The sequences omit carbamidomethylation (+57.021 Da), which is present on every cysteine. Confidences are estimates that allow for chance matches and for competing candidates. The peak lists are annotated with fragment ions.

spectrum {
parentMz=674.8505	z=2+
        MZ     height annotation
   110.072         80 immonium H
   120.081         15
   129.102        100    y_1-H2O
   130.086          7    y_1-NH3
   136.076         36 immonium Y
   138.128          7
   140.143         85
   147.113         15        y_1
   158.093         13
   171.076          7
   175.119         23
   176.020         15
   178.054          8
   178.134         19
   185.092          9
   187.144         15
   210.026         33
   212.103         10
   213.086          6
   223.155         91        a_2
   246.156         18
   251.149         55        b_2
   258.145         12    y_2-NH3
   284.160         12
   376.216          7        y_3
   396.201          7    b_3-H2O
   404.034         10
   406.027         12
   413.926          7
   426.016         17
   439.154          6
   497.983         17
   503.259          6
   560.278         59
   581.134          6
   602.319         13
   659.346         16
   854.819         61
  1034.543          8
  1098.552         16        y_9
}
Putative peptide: HIYDLALM[+15.9949]TQK - probable, 90%
Elemental formula: C60H97N15O18S; Calculated mass: 1347.6857 Da; Share of listed intensity explained: 44%; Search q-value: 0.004; Organism: Synechococcus elongatus

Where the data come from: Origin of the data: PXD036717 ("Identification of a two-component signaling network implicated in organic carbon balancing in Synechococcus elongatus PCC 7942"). The analysed material came from Synechococcus elongatus PCC 7942 = FACHB-805. Peptides were generated by digestion with trypsin. Spectra from Q Exactive. Where isotope peaks gave a fragment's charge, it was converted to its singly charged m/z.